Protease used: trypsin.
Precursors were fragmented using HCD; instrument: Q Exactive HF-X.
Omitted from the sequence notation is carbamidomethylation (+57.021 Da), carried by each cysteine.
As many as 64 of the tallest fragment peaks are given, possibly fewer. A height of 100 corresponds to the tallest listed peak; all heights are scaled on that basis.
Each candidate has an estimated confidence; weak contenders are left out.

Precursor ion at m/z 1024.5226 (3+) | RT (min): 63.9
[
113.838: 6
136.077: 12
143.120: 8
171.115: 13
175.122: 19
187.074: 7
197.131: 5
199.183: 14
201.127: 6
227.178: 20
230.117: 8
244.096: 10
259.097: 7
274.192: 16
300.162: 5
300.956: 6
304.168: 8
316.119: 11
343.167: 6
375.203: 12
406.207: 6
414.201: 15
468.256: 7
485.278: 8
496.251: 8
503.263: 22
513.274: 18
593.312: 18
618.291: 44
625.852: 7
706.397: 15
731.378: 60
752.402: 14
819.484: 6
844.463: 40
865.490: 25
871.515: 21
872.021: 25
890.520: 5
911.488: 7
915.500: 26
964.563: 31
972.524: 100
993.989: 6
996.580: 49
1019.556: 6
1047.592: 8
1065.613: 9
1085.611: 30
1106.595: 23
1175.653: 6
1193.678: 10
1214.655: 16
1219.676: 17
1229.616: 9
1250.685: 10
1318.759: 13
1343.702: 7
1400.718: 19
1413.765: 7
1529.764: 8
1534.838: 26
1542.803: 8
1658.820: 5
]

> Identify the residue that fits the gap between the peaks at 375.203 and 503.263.
For a gap of 128.060, the match is glutamine (Q), with residue mass 128.059.

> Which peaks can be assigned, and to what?
175.122 = y1 | 304.168 = y2 | 375.203 = y3 | 503.263 = y4 | 618.291 = y5 | 731.378 = y6 | 844.463 = y7 | 915.500 = y8 | 972.524 = y9 | 1085.611 = y10 | 1214.655 = y11 | 1343.702 = y12 | 1400.718 = y13 | 1529.764 = y14 | 1658.820 = y15 | 227.178 = b2 | 752.402 = b7 | 865.490 = b8 | 964.563 = b9 | 1065.613 = b10 | 1193.678 = b11 | 1250.685 = b12 | 625.852 = b12 2+ | 1413.765 = b13 | 1542.803 = b14 | 993.989 = b18 2+ | 1047.592 = b10-H2O | 1175.653 = b11-H2O | 199.183 = a2 | 187.074 = int. EG | 201.127 = int. VT | 230.117 = int. TQ | 244.096 = int. DQ | 259.097 = int. EE | 316.119 = int. EEG | 136.077 = imm(Y)

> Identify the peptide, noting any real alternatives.
- LIHTATDIVTQGYEEGEELGAILDQAER (prob. 99%)
Probably co-isolated: AVENVNTVISEAILGFDVR (2+, m/z 1023.56): 171.115 = b2 | 274.192 = y2 | 300.162 = b3 | 414.201 = b4 | 513.274 = b5 | 593.312 = y5 | 706.397 = y6 | 819.484 = y7 | 890.520 = y8 | 1106.595 = y10 | 1318.759 = y12